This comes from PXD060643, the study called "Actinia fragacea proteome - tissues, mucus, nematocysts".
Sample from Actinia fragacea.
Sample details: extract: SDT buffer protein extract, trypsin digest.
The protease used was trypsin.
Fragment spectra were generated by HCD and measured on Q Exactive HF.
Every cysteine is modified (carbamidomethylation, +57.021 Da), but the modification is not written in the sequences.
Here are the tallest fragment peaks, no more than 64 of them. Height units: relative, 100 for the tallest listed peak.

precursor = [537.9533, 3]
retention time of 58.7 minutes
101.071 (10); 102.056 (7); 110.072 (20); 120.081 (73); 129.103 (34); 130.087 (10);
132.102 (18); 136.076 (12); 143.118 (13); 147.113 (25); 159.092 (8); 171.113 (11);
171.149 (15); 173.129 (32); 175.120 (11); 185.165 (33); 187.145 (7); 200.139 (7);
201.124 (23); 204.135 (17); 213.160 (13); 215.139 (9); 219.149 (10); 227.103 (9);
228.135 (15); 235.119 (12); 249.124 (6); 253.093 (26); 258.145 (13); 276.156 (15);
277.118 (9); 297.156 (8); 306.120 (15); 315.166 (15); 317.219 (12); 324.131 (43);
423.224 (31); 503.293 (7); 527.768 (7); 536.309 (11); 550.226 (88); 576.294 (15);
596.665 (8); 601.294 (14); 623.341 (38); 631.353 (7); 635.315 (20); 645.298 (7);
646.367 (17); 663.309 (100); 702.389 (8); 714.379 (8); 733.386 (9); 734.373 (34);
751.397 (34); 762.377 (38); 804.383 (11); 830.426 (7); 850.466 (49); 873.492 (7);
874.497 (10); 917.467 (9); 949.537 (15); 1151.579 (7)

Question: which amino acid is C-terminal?
Lysine, i.e. K.

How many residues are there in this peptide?
It contains 14 residues.

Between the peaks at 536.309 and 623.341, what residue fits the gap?
Difference 87.032, in line with serine (S) (residue mass 87.032).

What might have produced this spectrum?
HDAPEIVVQSLFEK
Probability: 99%

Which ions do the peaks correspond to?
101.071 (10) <Imm-Q>; 102.056 (7) <Imm-E>; 110.072 (20) <Imm-H>; 120.081 (73) <Imm-F>; 129.103 (34) <y1-H2O>; 130.087 (10) <y1-NH3>;
132.102 (18) <?>; 136.076 (12) <?>; 143.118 (13) <?>; 147.113 (25) <y1>; 159.092 (8) <?>; 171.113 (11) <?>;
171.149 (15) <?>; 173.129 (32) <int SL-CO>; 175.120 (11) <?>; 185.165 (33) <int IV-CO>; 187.145 (7) <?>; 200.139 (7) <int VQ-CO>;
201.124 (23) <int SL>; 204.135 (17) <?>; 213.160 (13) <int IV>; 215.139 (9) <?>; 219.149 (10) <?>; 227.103 (9) <int PE>;
228.135 (15) <int VQ>; 235.119 (12) <?>; 249.124 (6) <int FE-CO>; 253.093 (26) <b2>; 258.145 (13) <y2-H2O>; 276.156 (15) <y2>;
277.118 (9) <int FE>; 297.156 (8) <int VQS-H2O>; 306.120 (15) <b3-H2O>; 315.166 (15) <int VQS>; 317.219 (12) <?>; 324.131 (43) <b3>;
423.224 (31) <y3>; 503.293 (7) <?>; 527.768 (7) <?>; 536.309 (11) <y4>; 550.226 (88) <b5>; 576.294 (15) <?>;
596.665 (8) <?>; 601.294 (14) <?>; 623.341 (38) <y5>; 631.353 (7) <?>; 635.315 (20) <a6>; 645.298 (7) <b6-H2O>;
646.367 (17) <?>; 663.309 (100) <b6>; 702.389 (8) <?>; 714.379 (8) <?>; 733.386 (9) <y6-H2O>; 734.373 (34) <y6-NH3>;
751.397 (34) <y6>; 762.377 (38) <b7>; 804.383 (11) <?>; 830.426 (7) <?>; 850.466 (49) <y7>; 873.492 (7) <?>;
874.497 (10) <?>; 917.467 (9) <?>; 949.537 (15) <y8>; 1151.579 (7) <?>

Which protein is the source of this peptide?
Calcium-binding protein LPS1-alpha-like (LOC116299632, A0A6P8IDD9, Actinia tenebrosa), residues 10 to 23.

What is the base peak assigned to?
The m/z 663.309 peak is b6, meaning the first 6 residues (HDAPEI), charge 1+.